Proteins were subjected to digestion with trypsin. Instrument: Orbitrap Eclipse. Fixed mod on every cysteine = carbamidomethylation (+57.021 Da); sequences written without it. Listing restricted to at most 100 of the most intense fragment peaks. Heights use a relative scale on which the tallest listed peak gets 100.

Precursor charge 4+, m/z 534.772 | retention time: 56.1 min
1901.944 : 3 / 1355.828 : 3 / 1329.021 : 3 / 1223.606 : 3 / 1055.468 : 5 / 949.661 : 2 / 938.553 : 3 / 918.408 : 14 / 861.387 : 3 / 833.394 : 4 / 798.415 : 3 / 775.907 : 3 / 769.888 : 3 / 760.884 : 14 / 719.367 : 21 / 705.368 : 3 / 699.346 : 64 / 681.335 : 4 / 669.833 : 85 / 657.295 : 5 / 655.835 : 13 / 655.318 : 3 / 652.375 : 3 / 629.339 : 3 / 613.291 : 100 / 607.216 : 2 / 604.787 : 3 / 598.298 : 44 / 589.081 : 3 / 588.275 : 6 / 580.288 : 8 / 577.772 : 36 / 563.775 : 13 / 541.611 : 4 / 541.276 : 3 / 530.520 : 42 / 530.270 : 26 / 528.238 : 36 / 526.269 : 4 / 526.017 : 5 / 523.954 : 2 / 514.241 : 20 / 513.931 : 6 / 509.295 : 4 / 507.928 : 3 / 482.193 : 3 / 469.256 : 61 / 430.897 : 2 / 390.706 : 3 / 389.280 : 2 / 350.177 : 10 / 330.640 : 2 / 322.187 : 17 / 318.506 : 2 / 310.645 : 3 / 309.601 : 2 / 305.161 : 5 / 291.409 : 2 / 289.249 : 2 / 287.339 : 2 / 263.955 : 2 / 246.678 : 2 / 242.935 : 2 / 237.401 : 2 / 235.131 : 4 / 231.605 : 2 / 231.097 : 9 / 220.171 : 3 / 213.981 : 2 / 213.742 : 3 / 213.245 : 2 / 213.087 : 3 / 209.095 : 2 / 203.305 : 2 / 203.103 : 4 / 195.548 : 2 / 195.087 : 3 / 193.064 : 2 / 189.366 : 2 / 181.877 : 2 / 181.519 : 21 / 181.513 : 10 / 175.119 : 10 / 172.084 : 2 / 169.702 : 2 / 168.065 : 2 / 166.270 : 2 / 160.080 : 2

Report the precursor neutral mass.
By the relation M = (m/z − 1.00728) × 4, M is 2135.059 Da.

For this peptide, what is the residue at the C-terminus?
R = arginine.

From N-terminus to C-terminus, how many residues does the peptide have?
The peptide is 19 residues long.

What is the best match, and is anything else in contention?
GRGTTDCLGHVALVTEFFR
ID confidence: 99%

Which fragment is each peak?
y1 175.119; y2 322.187; y3 469.256; y3^2+ 235.131; y4 598.298; y5 699.346; y5^2+ 350.177; y6 798.415; b6 588.275; b8 861.387; b9 918.408; b10 1055.468; b10^2+ 528.238; b11^2+ 577.772; b12^2+ 613.291; b13^2+ 669.833; b14^2+ 719.367; b15^2+ 769.888; y2-NH3 305.161; y4-H2O 580.288; y5-H2O 681.335; y6-H2O^2+ 390.706; y11-H2O^2+ 629.339; b15-H2O^2+ 760.884; a8 833.394; p-H2O^4+ 530.270; p-NH3^4+ 530.520; int(GH) 195.087; int(TT) 203.103; int(TE-H2O) 213.087; int(TE) 231.097